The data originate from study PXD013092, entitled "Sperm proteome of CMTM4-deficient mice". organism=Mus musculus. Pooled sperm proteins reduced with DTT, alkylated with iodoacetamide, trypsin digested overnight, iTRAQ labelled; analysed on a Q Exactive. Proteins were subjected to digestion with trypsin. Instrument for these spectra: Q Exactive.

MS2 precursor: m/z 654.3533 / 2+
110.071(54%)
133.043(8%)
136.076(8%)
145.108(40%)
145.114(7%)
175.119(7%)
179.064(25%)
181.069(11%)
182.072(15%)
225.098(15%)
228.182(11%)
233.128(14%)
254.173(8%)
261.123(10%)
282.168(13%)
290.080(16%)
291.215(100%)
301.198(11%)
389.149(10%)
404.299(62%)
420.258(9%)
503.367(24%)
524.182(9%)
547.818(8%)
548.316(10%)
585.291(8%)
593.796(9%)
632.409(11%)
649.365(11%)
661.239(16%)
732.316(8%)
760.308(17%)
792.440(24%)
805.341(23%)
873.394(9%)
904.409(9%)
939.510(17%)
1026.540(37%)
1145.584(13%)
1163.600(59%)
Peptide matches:
1. [+144.1021]-HSFC[+57.0215]EVLK[+144.1021] (99%)
Modified residues: an iTRAQ 4-plex tag on the N-terminus, carbamidomethylation on C4 and an iTRAQ 4-plex tag on K8
Elemental formula: C53[13C]6H94N14[15N]2O15S
Theoretical neutral mass: 1306.6947 Da
Mass error: -2.0 ppm
Explained intensity: 60%
Cleavages seen: 7 of 7
Protein match: NADH-ubiquinone oxidoreductase 75 kDa subunit, mitochondrial (Ndufs1, Q91VD9)
Protein positions: 460-467
Neutral mass: 1306.692 Da
What each peak is: 110.071 Imm-H, 133.043 Imm-C(cam), 145.108 whole tag, 254.173 a1, 282.168 b1, 290.080 int C[+57.0215]E, 291.215 y1, 389.149 int C[+57.0215]EV, 404.299 y2, 503.367 y3, 524.182 int SFC[+57.0215]E, 632.409 y4, 792.440 y5, 805.341 b5, 904.409 b6, 939.510 y6, 1026.540 y7